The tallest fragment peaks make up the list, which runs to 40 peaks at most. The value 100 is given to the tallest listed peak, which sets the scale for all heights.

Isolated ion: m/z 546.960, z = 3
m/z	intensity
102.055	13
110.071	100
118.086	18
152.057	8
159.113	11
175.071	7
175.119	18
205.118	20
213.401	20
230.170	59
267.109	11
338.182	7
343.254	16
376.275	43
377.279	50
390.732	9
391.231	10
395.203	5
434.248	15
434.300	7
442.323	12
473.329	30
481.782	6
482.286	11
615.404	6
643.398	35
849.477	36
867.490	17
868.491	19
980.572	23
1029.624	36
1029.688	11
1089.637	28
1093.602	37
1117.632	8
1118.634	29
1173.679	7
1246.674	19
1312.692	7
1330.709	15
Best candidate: (+229.16)-LVSNHSLHETSSV
Confidence: secure
Modifications: a TMT 6/10/11-plex tag on the N-terminus
Formula: C67[13C]4H116N19[15N]O24
Calculated mass: 1637.8576 Da
Bonds covered: 10 of 12
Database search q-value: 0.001
Protein's organism: Homo sapiens
Neutral mass: 1637.858 Da
Cleavage: one end was not made by the enzyme
Order not fixed by the main ion series: S3-N4, T10-S11
Fragment matches:
102.06  E immonium
110.07  H immonium
118.09  y1
175.07  internal-SS
205.12  y2
230.17  cleaved tag
267.11  internal-HE
338.18  internal-HSL
343.25  b1
390.73  b5++
434.25  b6++
442.32  b2
481.78  b7-H2O++
615.40  a4
643.40  b4
849.48  b6-H2O
867.49  b6
980.57  b7
1089.64  a8
1117.63  b8
1246.67  b9

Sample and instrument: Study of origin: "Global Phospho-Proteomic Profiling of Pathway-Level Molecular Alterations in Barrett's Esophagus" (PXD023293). This sample is of Homo sapiens origin. Peptides were generated by digestion with trypsin. Analysis was carried out on Q Exactive HF-X. Multiply charged fragments may be listed at their singly charged m/z, since the data were charge-deconvoluted.